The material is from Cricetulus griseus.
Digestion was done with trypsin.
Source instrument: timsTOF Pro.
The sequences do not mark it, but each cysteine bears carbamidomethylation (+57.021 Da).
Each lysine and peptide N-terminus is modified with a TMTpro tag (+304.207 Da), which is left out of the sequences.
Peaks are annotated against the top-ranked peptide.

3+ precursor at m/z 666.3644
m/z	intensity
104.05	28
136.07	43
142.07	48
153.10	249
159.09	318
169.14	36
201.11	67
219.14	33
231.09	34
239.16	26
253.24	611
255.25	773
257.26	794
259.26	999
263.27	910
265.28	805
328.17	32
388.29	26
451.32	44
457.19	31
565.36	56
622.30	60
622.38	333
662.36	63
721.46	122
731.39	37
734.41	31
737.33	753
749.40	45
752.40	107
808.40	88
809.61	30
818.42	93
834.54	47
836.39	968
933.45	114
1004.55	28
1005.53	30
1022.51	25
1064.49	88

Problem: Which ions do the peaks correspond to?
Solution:
451.32  y1
565.36  y2
622.38  y3
721.46  y4
834.54  y5
622.30  b3
737.33  b4
836.39  b5
933.45  b6
1064.49  b7
808.40  a5
328.17  internal VPM
104.05  immonium M

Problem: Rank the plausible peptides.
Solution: DSDDVPMVLVGNK [99%]

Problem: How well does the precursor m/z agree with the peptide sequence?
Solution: m/z calculated: 666.3672. Resulting error: -4.1 ppm.